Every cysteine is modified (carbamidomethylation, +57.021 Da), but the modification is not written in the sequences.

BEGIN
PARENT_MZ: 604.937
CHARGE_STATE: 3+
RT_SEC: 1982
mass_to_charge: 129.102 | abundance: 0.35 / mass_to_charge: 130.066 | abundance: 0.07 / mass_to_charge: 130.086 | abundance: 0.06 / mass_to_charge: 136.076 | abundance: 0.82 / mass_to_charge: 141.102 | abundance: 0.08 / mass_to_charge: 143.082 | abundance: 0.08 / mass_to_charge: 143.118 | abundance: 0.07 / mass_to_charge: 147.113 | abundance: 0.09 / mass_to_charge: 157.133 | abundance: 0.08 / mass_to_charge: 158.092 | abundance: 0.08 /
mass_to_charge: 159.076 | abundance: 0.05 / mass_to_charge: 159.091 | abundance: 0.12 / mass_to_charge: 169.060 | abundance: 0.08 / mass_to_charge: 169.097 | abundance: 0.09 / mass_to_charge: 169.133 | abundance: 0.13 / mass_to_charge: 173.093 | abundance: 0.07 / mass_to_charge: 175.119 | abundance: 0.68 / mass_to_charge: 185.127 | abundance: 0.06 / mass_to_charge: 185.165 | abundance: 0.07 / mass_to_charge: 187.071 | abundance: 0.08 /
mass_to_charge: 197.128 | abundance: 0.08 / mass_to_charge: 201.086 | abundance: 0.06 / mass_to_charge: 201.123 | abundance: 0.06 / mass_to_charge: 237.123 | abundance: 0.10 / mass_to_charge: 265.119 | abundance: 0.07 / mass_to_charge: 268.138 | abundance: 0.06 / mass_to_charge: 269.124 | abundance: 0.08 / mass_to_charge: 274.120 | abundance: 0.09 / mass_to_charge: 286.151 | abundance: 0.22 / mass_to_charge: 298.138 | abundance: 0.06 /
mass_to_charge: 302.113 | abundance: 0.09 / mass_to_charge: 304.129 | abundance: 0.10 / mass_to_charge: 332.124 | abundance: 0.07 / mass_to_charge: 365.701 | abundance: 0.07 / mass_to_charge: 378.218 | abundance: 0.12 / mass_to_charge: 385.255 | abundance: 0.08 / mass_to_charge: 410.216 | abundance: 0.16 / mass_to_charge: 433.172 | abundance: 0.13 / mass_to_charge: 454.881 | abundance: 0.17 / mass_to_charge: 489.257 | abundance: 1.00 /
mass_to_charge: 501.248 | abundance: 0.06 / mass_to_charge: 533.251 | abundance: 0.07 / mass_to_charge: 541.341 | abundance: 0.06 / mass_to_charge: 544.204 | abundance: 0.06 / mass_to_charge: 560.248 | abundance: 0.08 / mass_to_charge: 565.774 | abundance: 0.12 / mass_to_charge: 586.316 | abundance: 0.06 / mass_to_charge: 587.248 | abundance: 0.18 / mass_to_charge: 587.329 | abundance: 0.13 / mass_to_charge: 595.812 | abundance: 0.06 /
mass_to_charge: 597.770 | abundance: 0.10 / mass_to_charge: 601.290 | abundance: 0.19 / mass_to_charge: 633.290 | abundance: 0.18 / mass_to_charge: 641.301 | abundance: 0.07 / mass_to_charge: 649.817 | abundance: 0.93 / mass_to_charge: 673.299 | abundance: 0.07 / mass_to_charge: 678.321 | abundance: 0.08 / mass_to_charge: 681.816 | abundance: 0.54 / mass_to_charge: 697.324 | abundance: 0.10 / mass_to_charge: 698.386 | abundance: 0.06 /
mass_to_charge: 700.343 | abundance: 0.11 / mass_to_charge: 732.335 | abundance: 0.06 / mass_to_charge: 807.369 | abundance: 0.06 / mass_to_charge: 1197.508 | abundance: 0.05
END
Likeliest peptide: EGYTPAEMDQVM[+15.9949]NRR
Confidence: 90%
Next best: EGYTPAEM[+15.9949]DQVMNRR [10%]
Same sequence; the site is what is uncertain.
Mods: oxidation on M12; Formula: C73H117N23O27S2; Monoisotopic mass: 1811.7931 Da; Intensity explained: 50%; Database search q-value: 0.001; Order not fixed by the main ion series: E1-G2, M8-D9, Q10-R14
Peaks accounted for for the leading candidate: 136.08 (imm Y) | 158.09 (y1-NH3) | 159.08 (a2) | 169.06 (b2-H2O) | 175.12 (y1) | 187.07 (b2) | 298.14 (internal PAE) | 332.12 (b3-H2O) | 378.22 (y6-CH4SO 2+) | 410.22 (y6 2+) | 433.17 (b4-H2O) | 501.25 (y8-CH4SO 2+) | 533.25 (y8 2+) | 544.20 (internal PAEMD) | 565.77 (y9-CH4SO 2+) | 597.77 (y9 2+) | 601.29 (y10-CH4SO 2+) | 633.29 (y10 2+) | 649.82 (y11-CH4SO 2+) | 673.30 (y11-NH3 2+) | 681.82 (y11 2+) | 700.34 (y12-CH4SO 2+) | 732.34 (y12 2+)

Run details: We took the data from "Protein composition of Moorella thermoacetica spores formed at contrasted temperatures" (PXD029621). Material from Moorella thermoacetica ATCC 39073 was analysed. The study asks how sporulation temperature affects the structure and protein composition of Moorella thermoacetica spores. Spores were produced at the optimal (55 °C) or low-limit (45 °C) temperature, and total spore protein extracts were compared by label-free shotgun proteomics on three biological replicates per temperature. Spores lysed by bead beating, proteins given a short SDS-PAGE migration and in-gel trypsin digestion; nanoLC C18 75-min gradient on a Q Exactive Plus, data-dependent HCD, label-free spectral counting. Sample conditions: strain: ATCC 39073; material: spores; treatment: sporulation at 55 °C; medium: meat liver agar; extract: total spore protein extract. Proteolysis: trypsin. The instrument was Exactive Plus, and the fragmentation method was HCD.